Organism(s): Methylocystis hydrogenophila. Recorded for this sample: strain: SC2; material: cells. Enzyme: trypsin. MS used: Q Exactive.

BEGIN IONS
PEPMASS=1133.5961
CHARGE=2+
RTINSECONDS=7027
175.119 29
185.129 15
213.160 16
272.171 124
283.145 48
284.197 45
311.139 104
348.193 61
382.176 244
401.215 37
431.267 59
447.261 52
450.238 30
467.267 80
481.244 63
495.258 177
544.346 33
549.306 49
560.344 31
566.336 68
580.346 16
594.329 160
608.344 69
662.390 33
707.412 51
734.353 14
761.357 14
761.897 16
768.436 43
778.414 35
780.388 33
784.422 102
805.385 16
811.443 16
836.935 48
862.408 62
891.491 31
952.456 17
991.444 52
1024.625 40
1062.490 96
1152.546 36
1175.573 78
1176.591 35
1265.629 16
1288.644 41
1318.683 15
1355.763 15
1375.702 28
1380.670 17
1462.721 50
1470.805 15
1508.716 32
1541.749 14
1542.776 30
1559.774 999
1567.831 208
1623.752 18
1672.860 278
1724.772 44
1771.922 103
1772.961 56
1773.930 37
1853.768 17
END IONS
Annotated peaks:
mz,ion
175.119,y1
272.171,y2
401.215,y3
761.357,y6
862.408,y7
991.444,y8
1062.490,y9
1175.573,y10
1375.702,y12
1462.721,y13
1559.774,y14
780.388,y14^2+
1672.860,y15
836.935,y15^2+
1771.922,y16
311.139,b2
382.176,b3
495.258,b4
594.329,b5
707.412,b6
891.491,b8
1541.749,y14-H2O
283.145,a2
467.267,a4
566.336,a5
185.129,AL internal
213.160,LV internal
284.197,ALV internal
348.193,YAL internal
447.261,YALV internal
Possible identities:
1. FYALVLPSSLLAETC(+57.02)TVEPR (prob. 0.99)
Molecular formula: C103H164N24O31S
Mass error: +2.7 ppm
Matched intensity: 71%
Stretches of unproven order: F1-Y2, S9-L10, C15-V17